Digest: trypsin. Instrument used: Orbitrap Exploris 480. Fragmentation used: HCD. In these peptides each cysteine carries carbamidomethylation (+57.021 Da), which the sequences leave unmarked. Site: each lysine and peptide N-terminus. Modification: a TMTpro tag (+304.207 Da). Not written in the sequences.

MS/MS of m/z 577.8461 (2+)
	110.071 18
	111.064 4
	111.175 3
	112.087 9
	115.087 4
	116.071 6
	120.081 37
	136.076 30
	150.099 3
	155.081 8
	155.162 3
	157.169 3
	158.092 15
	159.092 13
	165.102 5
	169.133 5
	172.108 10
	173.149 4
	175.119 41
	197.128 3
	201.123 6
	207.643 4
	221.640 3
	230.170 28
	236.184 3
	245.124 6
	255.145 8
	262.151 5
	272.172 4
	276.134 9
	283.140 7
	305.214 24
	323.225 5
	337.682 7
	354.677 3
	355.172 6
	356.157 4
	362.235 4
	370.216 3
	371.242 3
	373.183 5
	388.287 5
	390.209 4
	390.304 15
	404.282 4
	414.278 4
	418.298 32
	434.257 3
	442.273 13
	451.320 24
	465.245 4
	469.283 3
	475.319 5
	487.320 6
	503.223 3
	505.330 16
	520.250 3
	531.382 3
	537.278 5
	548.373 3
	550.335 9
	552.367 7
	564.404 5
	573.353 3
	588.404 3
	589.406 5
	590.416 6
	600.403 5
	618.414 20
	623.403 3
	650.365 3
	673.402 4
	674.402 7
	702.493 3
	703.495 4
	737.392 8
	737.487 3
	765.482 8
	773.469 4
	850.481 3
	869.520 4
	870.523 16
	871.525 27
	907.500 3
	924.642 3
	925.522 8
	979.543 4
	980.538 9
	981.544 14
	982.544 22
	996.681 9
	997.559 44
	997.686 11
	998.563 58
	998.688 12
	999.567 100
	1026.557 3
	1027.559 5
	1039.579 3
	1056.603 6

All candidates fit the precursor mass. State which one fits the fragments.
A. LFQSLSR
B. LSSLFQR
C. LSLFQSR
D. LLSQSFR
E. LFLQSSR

C; LSLFQSR. Matches (b and y ions) = 4 for A, 5 for B, 10 for C, 6 for D and 4 for E.

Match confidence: 99%
Ions assigned: 112.09 is imm R-NH3 | 120.08 is imm F | 158.09 is y1-NH3 | 175.12 is y1 | 245.12 is y2-NH3 | 262.15 is y2 | 305.21 is intact tag | 373.18 is y3-NH3 | 390.21 is y3 | 390.30 is a1 | 418.30 is b1 | 487.32 is b2-H2O | 505.33 is b2 | 520.25 is y4-NH3 | 537.28 is y4 | 590.42 is a3 | 600.40 is b3-H2O | 618.41 is b3 | 650.37 is y5 | 737.39 is y6 | 737.49 is a4 | 765.48 is b4